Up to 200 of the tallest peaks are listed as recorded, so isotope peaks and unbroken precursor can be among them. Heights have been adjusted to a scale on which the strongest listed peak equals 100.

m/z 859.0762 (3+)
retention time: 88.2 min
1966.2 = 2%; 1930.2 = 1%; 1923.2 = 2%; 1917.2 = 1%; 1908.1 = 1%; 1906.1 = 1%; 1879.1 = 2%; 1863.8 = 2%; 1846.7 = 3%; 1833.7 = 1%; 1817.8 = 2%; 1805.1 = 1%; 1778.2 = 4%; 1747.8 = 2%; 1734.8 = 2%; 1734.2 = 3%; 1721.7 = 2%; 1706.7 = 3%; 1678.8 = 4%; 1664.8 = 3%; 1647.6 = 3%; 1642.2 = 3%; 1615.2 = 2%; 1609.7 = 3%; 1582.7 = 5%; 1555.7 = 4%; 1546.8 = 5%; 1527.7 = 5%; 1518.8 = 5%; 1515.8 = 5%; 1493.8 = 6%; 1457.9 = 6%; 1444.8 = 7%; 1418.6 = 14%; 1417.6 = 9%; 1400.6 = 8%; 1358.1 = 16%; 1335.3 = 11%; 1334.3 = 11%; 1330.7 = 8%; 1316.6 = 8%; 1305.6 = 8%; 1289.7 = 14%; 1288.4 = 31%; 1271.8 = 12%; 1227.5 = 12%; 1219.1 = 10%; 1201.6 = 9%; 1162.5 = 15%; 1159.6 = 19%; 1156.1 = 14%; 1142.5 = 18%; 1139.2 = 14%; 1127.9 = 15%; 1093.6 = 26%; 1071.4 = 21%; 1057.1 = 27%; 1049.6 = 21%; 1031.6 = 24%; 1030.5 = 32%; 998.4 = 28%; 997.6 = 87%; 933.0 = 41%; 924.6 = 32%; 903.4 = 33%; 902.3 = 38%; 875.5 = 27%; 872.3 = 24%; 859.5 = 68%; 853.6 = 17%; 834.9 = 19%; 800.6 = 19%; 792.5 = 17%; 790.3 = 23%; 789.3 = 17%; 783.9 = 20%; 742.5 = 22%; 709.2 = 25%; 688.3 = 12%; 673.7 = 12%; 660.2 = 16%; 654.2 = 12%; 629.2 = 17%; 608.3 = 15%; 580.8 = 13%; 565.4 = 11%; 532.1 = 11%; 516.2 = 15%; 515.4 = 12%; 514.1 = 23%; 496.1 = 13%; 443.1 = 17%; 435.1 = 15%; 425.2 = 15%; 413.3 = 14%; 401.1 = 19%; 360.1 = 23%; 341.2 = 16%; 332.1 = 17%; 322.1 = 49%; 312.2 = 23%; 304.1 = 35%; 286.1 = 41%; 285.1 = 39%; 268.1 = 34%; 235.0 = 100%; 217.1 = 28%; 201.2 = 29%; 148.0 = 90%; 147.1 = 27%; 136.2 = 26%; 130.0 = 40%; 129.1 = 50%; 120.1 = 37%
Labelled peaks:
148.0 y1 +E
235.0 y2 +S
322.1 y3 +S
435.1 y4 +L
360.1 b3 +MDI
532.1 b5 +TA
660.2 b6 +K
789.3 b7 +E
902.3 b8 +L
580.8 b10^2 +QE
1288.4 b11 +E
933.0 b16^2
997.6 b17^2 +E
1071.4 b18^2 +F
1127.9 b19^2 +L
217.1 y2-18
304.1 y3-18
1156.1 y20-18^2
443.1 b4-18
514.1 b5-18
332.1 a3
516.2 b13^3 or b9^2
709.2 b12^2 or y12^2
1030.5 b9 or y9
1142.5 b10-17 or y10-17
1159.6 b10 or y10
1162.5 b20-17^2 or b20-18^2
120.1 immonium F
Candidates:
1) MDITAKELQEEKETAFEFLSSE (prob. 99%)
Mods: none
Calculated mass: 2574.2047 Da
Intensity explained: 42%
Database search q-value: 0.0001
Measured neutral mass: 2574.207 Da

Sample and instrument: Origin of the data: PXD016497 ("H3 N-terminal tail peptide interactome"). Species: Xenopus laevis. Recorded for this sample: material: egg extract; extract: biotinylated H3.3 N-terminal tail peptide pull-down, streptavidin beads. The proteins were cleaved with trypsin. The peptide ions were fragmented by HCD; the mass spectrometer was Orbitrap Fusion. The fragment scans are low resolution (about ±0.5 m/z).